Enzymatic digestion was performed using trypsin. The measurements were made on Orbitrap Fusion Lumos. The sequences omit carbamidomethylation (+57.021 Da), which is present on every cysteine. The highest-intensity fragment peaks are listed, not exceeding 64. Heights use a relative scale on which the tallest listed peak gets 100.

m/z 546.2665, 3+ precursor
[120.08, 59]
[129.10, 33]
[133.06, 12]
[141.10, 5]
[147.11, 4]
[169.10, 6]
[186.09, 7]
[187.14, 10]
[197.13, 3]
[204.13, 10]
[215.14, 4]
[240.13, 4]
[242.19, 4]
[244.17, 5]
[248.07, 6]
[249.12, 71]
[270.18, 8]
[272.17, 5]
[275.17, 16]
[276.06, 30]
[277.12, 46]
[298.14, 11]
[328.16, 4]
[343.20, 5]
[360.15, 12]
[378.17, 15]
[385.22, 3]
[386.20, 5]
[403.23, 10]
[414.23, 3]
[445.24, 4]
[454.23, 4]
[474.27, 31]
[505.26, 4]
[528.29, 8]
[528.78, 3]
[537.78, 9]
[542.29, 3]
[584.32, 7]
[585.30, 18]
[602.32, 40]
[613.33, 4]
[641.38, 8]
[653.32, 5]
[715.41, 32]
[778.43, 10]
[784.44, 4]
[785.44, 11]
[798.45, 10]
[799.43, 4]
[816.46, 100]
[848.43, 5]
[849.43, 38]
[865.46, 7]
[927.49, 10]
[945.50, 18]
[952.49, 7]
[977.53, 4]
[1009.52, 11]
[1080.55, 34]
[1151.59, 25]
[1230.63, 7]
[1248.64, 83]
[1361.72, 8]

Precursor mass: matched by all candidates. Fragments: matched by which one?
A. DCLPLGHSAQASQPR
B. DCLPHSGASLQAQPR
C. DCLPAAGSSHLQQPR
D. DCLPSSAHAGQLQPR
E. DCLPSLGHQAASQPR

Option: C; peptide: DCLPAAGSSHLQQPR.

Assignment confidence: very high
Peak labels: internal PAA = 240.13; a2 = 248.07; y2 = 272.17; b2 = 276.06; y9^2 = 505.26; y4 = 528.29; y5 = 641.38; y6 = 778.43; y7-NH3 = 848.43; y7 = 865.46; y8 = 952.49; y9 = 1009.52; y10 = 1080.55; y11 = 1151.59; y12-H2O = 1230.63; y12 = 1248.64; y13 = 1361.72